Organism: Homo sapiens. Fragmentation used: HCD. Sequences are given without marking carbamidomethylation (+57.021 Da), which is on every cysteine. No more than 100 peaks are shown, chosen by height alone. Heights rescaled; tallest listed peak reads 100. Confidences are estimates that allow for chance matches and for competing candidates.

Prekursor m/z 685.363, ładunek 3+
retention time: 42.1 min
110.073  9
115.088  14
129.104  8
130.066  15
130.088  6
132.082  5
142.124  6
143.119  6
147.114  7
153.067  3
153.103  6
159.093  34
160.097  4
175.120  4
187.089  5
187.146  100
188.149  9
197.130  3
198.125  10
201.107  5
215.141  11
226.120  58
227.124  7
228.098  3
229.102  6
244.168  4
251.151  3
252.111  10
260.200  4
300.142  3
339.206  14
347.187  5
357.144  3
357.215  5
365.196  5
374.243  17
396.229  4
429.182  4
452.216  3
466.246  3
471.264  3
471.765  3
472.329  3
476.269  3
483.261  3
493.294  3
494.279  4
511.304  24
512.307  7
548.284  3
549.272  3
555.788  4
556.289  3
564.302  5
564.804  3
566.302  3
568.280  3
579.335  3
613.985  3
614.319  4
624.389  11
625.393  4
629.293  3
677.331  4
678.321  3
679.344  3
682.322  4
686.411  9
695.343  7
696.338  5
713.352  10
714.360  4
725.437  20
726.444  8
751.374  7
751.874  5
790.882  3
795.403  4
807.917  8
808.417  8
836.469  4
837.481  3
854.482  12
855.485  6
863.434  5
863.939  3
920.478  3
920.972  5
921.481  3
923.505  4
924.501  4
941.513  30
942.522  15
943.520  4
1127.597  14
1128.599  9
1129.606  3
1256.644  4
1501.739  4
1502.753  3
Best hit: TIPQIGSTEWSETLHNLK [0.99]
Monoisotopic mass: 2053.0480 Da; Bonds covered: 14 of 17; Source protein: S-methyl-5'-thioadenosine phosphorylase (MTAP, Q13126); Residues: 254-271; Species: Homo sapiens; Measured neutral mass: 2053.067 Da
What each peak is: 147.11 = y1, 260.20 = y2, 374.24 = y3, 511.30 = y4, 624.39 = y5, 725.44 = y6, 854.48 = y7, 941.51 = y8, 471.26 = y8++, 1127.60 = y9, 564.30 = y9++, 1256.64 = y10, 679.34 = y11++, 1501.74 = y13, 751.37 = y13++, 807.92 = y14++, 920.48 = y16++, 613.99 = y16+++, 215.14 = b2, 129.10 = y1-H2O, 130.09 = y1-NH3, 357.22 = y3-NH3, 493.29 = y4-H2O, 494.28 = y4-NH3, 836.47 = y7-H2O, 923.51 = y8-H2O, 555.79 = y9-NH3++, 863.43 = y15-NH3++, 197.13 = b2-H2O, 187.15 = a2, 198.13 = int(PQ-CO), 226.12 = int(PQ), 251.15 = int(LH), 252.11 = int(HN), 339.21 = int(IPQ), 365.20 = int(LHN), 396.23 = int(PQIG), 466.25 = int(TLHN), 483.26 = int(PQIGS), 110.07 = imm. H, 159.09 = imm. W, 160.10 = imm. W M+1, 188.15 = a2 M+1, 227.12 = int(PQ) M+1, 471.77 = y8++ M+1, 512.31 = y4 M+1, 556.29 = y9-NH3++ M+1, 564.80 = y9++ M+1, 614.32 = y16+++ M+1, 625.39 = y5 M+1, 726.44 = y6 M+1, 751.87 = y13++ M+1, 808.42 = y14++ M+1, 855.49 = y7 M+1, 863.94 = y15-NH3++ M+1, 920.97 = y16++ M+1, 921.48 = y16++ M+2, 924.50 = y8-H2O M+1, 942.52 = y8 M+1, 943.52 = y8 M+2, 1128.60 = y9 M+1, 1129.61 = y9 M+2, 1502.75 = y13 M+1